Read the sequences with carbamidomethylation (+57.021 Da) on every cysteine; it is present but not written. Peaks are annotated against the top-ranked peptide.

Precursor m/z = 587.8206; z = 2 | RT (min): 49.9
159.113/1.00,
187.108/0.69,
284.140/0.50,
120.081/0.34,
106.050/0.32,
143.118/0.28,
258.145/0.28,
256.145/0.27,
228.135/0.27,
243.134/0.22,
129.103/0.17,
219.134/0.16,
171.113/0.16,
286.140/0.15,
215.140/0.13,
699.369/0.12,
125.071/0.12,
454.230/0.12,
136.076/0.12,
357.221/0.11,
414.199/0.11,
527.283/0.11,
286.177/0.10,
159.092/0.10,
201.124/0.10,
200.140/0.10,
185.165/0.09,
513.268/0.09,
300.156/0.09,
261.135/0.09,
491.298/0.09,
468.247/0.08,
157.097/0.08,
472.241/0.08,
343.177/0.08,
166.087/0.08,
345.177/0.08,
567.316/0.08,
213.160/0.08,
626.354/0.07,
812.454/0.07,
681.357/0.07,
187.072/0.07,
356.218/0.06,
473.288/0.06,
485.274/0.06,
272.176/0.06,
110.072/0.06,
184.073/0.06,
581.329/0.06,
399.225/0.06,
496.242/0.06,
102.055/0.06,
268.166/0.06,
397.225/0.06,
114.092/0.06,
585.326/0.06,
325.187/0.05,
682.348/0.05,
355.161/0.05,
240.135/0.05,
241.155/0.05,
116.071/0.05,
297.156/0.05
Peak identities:
y1 106.050
y2 219.134
b2 187.108
b3 286.177
b5 472.241
b6 585.326
b7 699.369
b8 812.454
y2-H2O 201.124
y3-H2O 258.145
y4-H2O 345.177
b3-H2O 268.166
b4-H2O 325.187
b5-H2O 454.230
b6-H2O 567.316
b7-H2O 681.357
b7-NH3 682.348
a2 159.113
int VG-CO 129.103
int GL-CO 143.118
int VG 157.097
int GL 171.113
int GE 187.072
int LN-CO 200.140
int EL-CO 215.140
int LN 228.135
int EL 243.134
int VGE 286.140
int GEL 300.156
int VGEL 399.225
int GELN 414.199
imm(E) 102.055
Possible identities: {"SVVGELNISGLS": "99%"}
Elemental formula: C50H87N13O19; Calculated monoisotopic mass: 1173.6241 Da; Error: +2.2 ppm; Intensity explained: 62%; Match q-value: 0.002; Measured neutral mass: 1173.627 Da; Residues whose order the peaks leave open: S1-V2, G4-E5, S9-G10

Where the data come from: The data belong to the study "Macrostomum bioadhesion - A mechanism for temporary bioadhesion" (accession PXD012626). The sample comes from Macrostomum lignano. Conditions of this sample: strain: DV1; material: tail tissue; extract: deglycosylated. Digested with Lys-N. Instrument: Q Exactive; fragmentation: HCD.